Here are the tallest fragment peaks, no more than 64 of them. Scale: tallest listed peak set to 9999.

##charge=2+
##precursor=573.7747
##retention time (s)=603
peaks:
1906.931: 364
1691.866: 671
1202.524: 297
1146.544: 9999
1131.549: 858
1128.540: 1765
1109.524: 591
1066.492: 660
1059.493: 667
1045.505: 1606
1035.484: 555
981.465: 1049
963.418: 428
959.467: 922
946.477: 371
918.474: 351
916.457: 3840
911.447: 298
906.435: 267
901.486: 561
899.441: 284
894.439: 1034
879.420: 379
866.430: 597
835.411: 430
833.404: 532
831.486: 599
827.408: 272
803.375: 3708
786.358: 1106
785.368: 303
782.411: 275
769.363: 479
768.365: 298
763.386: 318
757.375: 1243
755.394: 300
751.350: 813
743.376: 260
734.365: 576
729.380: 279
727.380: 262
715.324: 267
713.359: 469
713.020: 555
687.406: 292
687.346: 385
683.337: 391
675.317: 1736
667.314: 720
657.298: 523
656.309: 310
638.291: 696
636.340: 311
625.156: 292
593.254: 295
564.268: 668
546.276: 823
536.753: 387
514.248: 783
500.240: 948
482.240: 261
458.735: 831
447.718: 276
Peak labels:
* 447.718 = b7++
* 458.735 = y7++
* 482.240 = b8-H2O++
* 500.240 = EIQE internal
* 514.248 = y8-H2O++
* 546.276 = y4
* 657.298 = y5-H2O
* 675.317 = y5
* 729.380 = a6
* 757.375 = b6
* 785.368 = y6-H2O
* 786.358 = y6-NH3
* 803.375 = y6
* 894.439 = b7
* 899.441 = y7-NH3
* 916.457 = y7
* 981.465 = b8
* 1045.505 = y8
* 1146.544 = parent
First choice: TEIQERHSF [99%]
Mass error: -10.2 ppm
Explained intensity: 58%
Taxon: Homo sapiens

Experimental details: Sample origin: Homo sapiens. Conditions of this sample: material: pleural effusion cells; clinical group: epithelioid malignant pleural mesothelioma; extract: HLA class I peptides (W6/32 immunoprecipitation). Enzyme: none (no digestion step). Run on Bruker Daltonics timsTOF series.